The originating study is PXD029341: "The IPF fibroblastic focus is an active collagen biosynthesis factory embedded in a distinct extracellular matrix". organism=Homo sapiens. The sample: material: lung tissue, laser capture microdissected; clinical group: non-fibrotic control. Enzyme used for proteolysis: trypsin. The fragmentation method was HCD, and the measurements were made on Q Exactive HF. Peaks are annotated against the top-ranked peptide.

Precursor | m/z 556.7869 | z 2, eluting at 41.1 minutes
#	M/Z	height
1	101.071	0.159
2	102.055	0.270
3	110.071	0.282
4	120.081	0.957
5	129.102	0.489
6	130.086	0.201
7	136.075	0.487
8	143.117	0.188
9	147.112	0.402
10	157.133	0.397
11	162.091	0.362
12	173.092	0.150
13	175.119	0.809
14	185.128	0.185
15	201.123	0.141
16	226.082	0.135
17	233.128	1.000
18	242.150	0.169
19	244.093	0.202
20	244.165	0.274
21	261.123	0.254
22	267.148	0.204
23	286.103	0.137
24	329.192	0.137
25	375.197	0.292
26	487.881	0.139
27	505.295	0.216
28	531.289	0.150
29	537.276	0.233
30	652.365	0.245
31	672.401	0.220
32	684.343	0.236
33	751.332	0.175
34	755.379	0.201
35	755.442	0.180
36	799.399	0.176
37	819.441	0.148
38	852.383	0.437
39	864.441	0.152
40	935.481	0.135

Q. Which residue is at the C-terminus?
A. Lysine, i.e. K.

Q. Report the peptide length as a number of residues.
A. 10 residues long.

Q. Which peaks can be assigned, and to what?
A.
ion	m/z
immonium E	102.055
immonium F	120.081
y1-H2O	129.102
y1-NH3	130.086
y1	147.112
a2	157.133
b2	185.128
y2-NH3	201.123
y5	505.295
y6	652.365
y7	799.399
y8-CH4SO	864.441
y9-CH4SO	935.481

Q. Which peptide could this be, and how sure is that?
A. LAEM(+15.99)FSSLAK
Estimated confidence: 99%

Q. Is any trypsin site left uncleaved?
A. The peptide contains none.

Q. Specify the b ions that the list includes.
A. b2.

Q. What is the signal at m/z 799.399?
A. The signal at m/z 799.399 is annotated y7: the last 7 residues (MFSSLAK), charge 1+.